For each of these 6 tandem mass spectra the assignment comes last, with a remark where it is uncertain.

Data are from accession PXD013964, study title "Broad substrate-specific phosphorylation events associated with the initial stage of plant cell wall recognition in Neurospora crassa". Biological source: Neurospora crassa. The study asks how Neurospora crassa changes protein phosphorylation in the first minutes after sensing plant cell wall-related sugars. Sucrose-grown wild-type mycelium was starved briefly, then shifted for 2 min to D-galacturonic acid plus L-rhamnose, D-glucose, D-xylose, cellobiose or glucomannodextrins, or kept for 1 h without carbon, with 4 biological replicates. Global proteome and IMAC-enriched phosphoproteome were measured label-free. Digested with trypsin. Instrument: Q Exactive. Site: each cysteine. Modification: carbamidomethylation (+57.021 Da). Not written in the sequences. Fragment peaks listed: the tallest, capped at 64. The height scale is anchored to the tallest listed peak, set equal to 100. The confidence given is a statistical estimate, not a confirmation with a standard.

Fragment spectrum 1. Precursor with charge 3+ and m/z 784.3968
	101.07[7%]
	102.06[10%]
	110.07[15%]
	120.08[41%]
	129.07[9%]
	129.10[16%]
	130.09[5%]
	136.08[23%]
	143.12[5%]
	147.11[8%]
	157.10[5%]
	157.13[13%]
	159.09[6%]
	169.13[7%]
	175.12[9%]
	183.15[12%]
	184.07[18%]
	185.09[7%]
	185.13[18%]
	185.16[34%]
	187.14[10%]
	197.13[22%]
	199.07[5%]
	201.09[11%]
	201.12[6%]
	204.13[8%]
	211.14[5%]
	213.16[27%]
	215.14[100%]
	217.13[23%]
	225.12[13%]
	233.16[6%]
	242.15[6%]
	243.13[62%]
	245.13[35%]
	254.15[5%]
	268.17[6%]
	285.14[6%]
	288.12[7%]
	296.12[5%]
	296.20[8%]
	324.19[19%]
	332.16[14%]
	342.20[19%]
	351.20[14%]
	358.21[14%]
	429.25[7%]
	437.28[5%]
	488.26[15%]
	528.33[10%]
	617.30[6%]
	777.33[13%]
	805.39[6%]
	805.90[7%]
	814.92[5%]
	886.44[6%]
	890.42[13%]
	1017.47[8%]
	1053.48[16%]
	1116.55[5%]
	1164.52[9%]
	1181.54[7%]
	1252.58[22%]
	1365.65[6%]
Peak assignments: 101.07 immonium Q, 102.06 a1, 110.07 immonium H, 120.08 immonium F, 129.10 y1-H2O, 130.09 y1-NH3, 136.08 immonium Y, 147.11 y1, 157.10 internal SP-CO, 157.13 internal LA-CO, 185.09 internal SP, 185.13 internal LA, 185.16 internal IV-CO, 201.09 internal AE, 204.13 y2, 213.16 internal IV, 215.14 a2, 217.13 internal PF-CO, 225.12 b2-H2O, 243.13 b2, 245.13 internal PF, 285.14 internal HF, 288.12 internal AES, 324.19 b3-H2O, 332.16 internal SPF, 342.20 b3, 351.20 y3, 358.21 internal PFI, 429.25 internal PFIA, 437.28 b4-H2O, 488.26 y4, 617.30 y5, 777.33 y6, 805.39 y13^2+, 805.90 y13^2+ 13C, 890.42 y7, 1053.48 y8, 1164.52 y9-NH3, 1181.54 y9, 1252.58 y10
Candidate: EIVLAESPFIAQYLCEHFGK 99%

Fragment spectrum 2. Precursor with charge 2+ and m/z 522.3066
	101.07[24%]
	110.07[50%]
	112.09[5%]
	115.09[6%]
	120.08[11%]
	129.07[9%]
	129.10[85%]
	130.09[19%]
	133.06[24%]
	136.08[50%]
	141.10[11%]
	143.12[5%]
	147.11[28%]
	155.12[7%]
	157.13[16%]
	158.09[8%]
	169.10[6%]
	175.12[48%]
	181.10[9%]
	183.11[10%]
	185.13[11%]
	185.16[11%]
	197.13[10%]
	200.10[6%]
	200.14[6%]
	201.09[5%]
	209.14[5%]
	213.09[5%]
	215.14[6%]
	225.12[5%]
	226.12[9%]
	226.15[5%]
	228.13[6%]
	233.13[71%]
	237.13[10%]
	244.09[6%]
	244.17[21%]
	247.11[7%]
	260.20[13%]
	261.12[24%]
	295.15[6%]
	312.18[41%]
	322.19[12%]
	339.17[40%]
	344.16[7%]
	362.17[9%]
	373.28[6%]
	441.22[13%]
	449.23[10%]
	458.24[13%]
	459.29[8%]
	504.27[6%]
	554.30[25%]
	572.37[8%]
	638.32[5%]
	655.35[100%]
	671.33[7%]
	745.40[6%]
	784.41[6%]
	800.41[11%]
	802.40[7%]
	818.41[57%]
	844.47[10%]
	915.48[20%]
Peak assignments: 129.10 y1-H2O, 130.09 y1-NH3, 147.11 y1, 183.11 b2-NH3, 200.14 b2, 260.20 y2, 373.28 y3, 671.33 b6, 745.40 y6, 784.41 b7, 844.47 y7
Candidate: KAVENELLK 90%

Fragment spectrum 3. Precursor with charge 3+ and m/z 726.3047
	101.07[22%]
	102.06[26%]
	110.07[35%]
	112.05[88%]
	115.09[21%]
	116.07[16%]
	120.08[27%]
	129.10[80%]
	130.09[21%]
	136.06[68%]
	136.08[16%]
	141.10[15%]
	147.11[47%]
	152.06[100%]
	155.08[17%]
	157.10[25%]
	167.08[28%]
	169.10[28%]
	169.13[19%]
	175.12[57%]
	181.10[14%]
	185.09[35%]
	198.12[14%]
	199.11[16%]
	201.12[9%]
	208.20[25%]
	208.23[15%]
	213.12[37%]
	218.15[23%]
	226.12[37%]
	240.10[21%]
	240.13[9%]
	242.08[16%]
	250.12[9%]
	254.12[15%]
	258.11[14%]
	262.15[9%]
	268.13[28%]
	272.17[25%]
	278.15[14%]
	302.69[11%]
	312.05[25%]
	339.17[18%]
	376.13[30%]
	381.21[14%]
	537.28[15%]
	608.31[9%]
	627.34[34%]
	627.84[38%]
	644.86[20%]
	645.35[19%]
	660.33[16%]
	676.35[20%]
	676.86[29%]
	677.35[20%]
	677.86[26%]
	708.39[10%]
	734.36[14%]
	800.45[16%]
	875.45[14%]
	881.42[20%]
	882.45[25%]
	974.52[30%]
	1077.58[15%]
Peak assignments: 101.07 immonium Q, 102.06 immonium E, 110.07 immonium H, 120.08 immonium F, 175.12 y1, 262.15 y2, 537.28 b5, 608.31 b6, 734.36 b8-H2O, 881.42 b9
Candidate: LTHNAAGSEPQS(+79.97)NFS(+79.97)TLSR 50%; LTHNAAGSEPQSNFS(+79.97)T(+79.97)LSR 15%; LTHNAAGSEPQS(+79.97)NFST(+79.97)LSR 10%
Positional isomers that this scan does not fully resolve.

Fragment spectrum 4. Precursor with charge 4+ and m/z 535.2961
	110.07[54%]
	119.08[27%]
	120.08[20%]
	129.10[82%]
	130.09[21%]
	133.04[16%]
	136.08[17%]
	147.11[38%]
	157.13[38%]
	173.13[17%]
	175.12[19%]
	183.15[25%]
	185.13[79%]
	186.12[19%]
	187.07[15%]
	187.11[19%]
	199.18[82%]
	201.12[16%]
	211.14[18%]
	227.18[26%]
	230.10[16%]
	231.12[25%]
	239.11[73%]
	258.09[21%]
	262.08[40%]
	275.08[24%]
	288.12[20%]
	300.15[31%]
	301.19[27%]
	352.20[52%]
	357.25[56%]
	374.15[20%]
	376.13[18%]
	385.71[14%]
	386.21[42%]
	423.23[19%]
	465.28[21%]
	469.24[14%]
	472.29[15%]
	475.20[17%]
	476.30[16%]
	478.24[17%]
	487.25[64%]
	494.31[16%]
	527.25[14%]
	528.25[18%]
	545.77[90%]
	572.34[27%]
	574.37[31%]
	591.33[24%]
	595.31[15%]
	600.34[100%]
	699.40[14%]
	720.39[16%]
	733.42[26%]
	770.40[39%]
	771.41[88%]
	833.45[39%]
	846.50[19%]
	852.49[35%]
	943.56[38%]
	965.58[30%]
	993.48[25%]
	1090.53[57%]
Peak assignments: 110.07 immonium H, 129.10 y1-H2O, 130.09 y1-NH3, 133.04 immonium C(cam), 147.11 y1, 288.12 internal TGE, 300.15 internal GEI, 301.19 b3, 357.25 y3, 374.15 internal CNV, 376.13 internal TCN, 469.24 b5-H2O, 475.20 internal VTCN, 476.30 y4-H2O, 487.25 b5, 494.31 y4, 572.34 a6, 600.34 b6, 699.40 b7, 720.39 y12^2+, 852.49 y7, 965.58 y8
Candidate: KATGEIVTCNVITEKHPLK 99%

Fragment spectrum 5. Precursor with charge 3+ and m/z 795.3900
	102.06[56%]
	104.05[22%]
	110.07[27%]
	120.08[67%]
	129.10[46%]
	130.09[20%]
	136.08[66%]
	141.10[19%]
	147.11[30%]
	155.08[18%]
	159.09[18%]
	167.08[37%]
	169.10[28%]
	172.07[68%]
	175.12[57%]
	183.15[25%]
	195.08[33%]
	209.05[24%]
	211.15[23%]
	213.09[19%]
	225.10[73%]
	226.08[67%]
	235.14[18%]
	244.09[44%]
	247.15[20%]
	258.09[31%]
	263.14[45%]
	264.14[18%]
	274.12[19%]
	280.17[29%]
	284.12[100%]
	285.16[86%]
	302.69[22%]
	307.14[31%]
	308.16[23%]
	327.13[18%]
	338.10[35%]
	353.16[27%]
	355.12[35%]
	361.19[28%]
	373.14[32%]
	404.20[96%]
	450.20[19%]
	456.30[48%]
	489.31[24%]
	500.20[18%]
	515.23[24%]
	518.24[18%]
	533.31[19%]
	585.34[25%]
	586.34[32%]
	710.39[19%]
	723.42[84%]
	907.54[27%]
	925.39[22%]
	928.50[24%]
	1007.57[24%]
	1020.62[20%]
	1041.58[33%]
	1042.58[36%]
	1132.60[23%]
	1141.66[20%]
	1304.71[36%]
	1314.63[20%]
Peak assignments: 102.06 a1, 110.07 immonium H, 129.10 y1-H2O, 130.09 y1-NH3, 136.08 immonium Y, 147.11 y1, 226.08 b2-H2O, 244.09 b2, 284.12 internal PAD, 355.12 b3-H2O, 373.14 b3, 489.31 y5, 723.42 y7, 907.54 y9, 1020.62 y10
Candidate: ENEAPADPS(+79.97)PIYLALPHGLATK 75%; ENEAPADPSPIY(+79.97)LALPHGLATK 15%
Positional isomers that this scan does not fully resolve.

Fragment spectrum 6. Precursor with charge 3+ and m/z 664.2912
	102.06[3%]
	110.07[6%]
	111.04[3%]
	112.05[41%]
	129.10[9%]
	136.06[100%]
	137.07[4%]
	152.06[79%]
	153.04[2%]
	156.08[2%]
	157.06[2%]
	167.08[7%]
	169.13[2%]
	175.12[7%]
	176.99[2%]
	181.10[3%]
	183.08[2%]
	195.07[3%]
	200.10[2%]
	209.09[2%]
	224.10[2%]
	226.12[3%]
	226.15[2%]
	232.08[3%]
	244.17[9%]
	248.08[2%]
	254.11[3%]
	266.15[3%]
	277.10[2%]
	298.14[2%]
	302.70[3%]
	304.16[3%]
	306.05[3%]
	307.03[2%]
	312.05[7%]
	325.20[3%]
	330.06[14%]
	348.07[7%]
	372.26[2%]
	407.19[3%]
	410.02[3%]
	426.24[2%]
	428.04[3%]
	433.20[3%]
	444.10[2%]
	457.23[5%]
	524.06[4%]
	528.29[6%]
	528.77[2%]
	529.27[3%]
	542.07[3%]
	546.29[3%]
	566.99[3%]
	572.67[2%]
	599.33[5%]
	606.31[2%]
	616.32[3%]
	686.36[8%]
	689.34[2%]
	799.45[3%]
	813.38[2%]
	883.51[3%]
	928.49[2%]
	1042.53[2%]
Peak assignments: 102.06 immonium E, 110.07 immonium H, 157.06 b2-H3PO4, 175.12 y1, 254.11 b3-H3PO4, 528.29 y4, 599.33 y5, 686.36 y6, 799.45 y7, 928.49 y8, 1042.53 y9
Candidate: SS(+79.97)PTSTNGHNEISAPQQR 55%; S(+79.97)SPTSTNGHNEISAPQQR 30%
Positional isomers that this scan does not fully resolve.